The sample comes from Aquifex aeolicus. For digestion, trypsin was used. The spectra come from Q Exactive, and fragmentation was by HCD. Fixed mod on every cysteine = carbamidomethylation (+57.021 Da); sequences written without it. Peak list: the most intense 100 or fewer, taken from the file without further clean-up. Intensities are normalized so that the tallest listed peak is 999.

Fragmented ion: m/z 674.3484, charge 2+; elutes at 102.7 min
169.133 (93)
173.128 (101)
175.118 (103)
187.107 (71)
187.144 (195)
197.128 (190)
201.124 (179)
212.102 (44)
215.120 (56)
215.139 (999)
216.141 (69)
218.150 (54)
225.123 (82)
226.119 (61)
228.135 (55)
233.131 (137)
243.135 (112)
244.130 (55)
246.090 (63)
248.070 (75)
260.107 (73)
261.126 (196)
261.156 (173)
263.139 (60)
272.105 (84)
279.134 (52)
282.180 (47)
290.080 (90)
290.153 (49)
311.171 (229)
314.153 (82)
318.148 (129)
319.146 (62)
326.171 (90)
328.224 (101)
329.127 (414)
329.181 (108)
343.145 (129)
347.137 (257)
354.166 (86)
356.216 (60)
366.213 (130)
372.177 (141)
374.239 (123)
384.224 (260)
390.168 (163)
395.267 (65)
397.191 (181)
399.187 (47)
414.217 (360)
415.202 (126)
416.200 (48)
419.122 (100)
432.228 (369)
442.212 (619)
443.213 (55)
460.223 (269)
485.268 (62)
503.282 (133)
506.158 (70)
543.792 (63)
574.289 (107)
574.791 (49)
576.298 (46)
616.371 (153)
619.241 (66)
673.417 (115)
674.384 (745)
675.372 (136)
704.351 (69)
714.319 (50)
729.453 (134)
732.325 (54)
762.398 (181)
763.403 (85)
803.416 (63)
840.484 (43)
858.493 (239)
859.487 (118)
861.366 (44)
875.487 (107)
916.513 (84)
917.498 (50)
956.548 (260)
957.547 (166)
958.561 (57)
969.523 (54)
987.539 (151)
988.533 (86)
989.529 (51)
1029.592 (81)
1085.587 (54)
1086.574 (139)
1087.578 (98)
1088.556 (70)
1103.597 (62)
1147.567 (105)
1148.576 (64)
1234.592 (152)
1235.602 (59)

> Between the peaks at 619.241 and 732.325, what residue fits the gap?
Difference 113.084, in line with leucine or isoleucine (L/I) (residue mass 113.084).

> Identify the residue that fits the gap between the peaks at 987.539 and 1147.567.
A gap of 160.028 fits cysteine (C) with carbamidomethylation, residue mass 160.031.

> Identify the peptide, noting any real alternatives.
LSCEEILEINK
Reliability: fairly high

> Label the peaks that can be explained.
173.128	a2
201.124	b2
244.130	y2-NH3
261.156	y2
343.145	b3-H2O
374.239	y3
485.268	y4-H2O
503.282	y4
574.289	y9++
574.791	y9++ M+1
616.371	y5
619.241	b5
714.319	b6-H2O
729.453	y6
732.325	b6
840.484	y7-H2O
858.493	y7
969.523	y8-H2O
987.539	y8
988.533	y8 M+1
989.529	y8 M+2
1147.567	y9
1148.576	y9 M+1
1234.592	y10
1235.602	y10 M+1

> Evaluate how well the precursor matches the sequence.
The computed m/z is 674.3449; the error is therefore +5.2 ppm.

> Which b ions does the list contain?
b2, b5 and b6.

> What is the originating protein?
Farnesyl diphosphate synthase (ispA, O66952), residues 129 to 139.